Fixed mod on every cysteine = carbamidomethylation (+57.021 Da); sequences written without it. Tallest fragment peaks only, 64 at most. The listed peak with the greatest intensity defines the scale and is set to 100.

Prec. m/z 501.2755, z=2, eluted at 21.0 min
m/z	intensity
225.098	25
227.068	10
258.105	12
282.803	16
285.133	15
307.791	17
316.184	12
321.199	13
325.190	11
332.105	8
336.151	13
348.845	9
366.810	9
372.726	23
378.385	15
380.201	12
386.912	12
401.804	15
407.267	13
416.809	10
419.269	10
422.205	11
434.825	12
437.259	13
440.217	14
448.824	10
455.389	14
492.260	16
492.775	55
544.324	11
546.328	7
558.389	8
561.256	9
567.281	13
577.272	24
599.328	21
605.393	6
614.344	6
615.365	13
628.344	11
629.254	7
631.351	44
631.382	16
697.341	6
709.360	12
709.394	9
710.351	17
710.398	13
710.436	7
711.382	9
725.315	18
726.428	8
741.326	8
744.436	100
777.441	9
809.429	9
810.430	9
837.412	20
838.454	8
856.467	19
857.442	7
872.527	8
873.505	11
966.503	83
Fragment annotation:
- 258.105: b2
- 316.184: y5 2+
- 372.726: y6 2+
- 407.267: y3
- 440.217: b4-H2O
- 492.260: p-H2O 2+
- 544.324: y4
- 577.272: b5-H2O
- 631.351: y5
- 725.315: b6-NH3
- 726.428: y6-H2O
- 744.436: y6
- 837.412: b7-H2O
Best match: EQISHFLK
Confidence in the match: highly likely
Theoretical neutral mass: 1000.5342 Da
Explained intensity: 31%
Bond coverage: 4 of 7
Protein: O-antigen polymerase (CCNA_00470, A0A0H3C4R6)
Residues: 114-121
Observed mass: 1000.536 Da
Residues the ladder does not order: E1-Q2, F6-K8

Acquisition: In terms of species, the sample is from Caulobacter vibrioides NA1000. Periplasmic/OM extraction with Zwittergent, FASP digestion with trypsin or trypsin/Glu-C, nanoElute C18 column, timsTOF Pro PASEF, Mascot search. Recorded for this sample: strain: NA1000; medium: PYE. Protein digestion was performed with trypsin. MS used: timsTOF Pro.